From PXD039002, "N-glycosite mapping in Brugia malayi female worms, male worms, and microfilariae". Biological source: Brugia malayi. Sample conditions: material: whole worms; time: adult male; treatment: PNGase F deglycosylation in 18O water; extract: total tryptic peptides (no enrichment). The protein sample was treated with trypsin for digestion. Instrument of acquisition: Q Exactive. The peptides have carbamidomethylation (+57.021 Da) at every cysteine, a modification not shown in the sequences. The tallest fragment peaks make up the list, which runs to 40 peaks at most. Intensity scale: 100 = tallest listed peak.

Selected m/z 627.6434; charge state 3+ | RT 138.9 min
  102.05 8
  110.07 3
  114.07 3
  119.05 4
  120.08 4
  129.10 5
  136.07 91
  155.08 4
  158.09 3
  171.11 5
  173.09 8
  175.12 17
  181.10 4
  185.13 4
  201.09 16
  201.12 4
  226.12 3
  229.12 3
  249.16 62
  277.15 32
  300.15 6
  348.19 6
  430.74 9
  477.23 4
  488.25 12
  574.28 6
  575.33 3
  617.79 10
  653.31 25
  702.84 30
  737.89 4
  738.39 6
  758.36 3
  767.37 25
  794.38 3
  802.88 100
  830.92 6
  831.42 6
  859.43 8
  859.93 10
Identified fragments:
- y1 +R, 175.12
- y5, 575.33
- y7 2+ +RE, 430.74
- y8 2+ +D, 488.25
- y10 2+ +GD, 574.28
- y11 2+ +S, 617.79
- y12 2+ +A, 653.31
- y13 2+ +V, 702.84
- y14 2+ +E, 767.37
- y15 2+ +A, 802.88
- y16 2+ +L, 859.43
- b2 +YL, 277.15
- b3 +A, 348.19
- b4 +E, 477.23
- y1-NH3, 158.09
- y14-H2O 2+, 758.36
- y15-NH3 2+, 794.38
- a2, 249.16
- internal VA, 171.11
- internal AE-CO, 173.09
- internal LA, 185.13
- internal AE, 201.09
- internal EV-CO, 201.12
- internal EV, 229.12
- internal AEV, 300.15
- immonium E, 102.05
- immonium Y, 136.07
- y16 2+ iso1, 859.93
Plausible peptides:
#1 YLAEVASGDDREMVVAR (99%)
Calculated monoisotopic mass: 1879.9098 Da | Precursor mass error: -0.8 ppm | Measured neutral mass: 1879.908 Da